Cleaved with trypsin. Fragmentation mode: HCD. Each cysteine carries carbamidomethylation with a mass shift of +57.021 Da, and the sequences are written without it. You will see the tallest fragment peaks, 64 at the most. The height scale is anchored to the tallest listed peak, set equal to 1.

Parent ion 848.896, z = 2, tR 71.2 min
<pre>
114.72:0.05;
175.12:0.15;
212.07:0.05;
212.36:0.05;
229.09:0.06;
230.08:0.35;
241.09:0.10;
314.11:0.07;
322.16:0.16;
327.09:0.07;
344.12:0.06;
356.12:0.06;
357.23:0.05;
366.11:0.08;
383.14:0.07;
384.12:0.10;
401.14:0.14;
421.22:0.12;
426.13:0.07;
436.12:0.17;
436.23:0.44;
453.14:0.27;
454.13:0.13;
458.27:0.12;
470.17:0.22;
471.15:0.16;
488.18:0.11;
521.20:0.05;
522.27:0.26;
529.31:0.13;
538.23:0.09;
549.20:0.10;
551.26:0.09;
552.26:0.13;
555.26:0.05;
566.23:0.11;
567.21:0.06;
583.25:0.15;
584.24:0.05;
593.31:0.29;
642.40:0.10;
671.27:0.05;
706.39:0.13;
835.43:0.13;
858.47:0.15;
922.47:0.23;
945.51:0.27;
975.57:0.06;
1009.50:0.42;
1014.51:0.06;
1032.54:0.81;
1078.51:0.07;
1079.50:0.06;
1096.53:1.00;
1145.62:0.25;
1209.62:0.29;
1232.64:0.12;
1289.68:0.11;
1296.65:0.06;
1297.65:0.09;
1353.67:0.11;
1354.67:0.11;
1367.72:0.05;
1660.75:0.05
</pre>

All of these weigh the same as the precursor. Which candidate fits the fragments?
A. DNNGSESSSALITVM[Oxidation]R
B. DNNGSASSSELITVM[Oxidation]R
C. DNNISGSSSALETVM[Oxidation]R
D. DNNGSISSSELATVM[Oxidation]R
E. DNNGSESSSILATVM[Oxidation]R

D fits best.

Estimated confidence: 99%
Peak annotations:
175.12 y1+
212.07 b2-H2O+
229.09 internal NN
230.08 b2+
322.16 y2+
327.09 b3-NH3+
344.12 b3+
357.23 y3-CH4SO+
383.14 b4-H2O+
384.12 b4-NH3+
401.14 b4+
421.22 y3+
458.27 y4-CH4SO+
470.17 b5-H2O+
471.15 b5-NH3+
488.18 b5+
522.27 y4+
529.31 y5-CH4SO+
583.25 b6-H2O+
584.24 b6-NH3+
593.31 y5+
642.40 y6-CH4SO+
671.27 b7-NH3+
706.39 y6+
835.43 y7+
858.47 y8-CH4SO+
922.47 y8+
1009.50 y9+
1032.54 y10-CH4SO+
1078.51 y10-H2O+
1079.50 y10-NH3+
1096.53 y10+
1145.62 y11-CH4SO+
1209.62 y11+
1289.68 y13-CH4SO+
1296.65 y12+
1297.65 y12+ M+1
1353.67 y13+
1354.67 y13+ M+1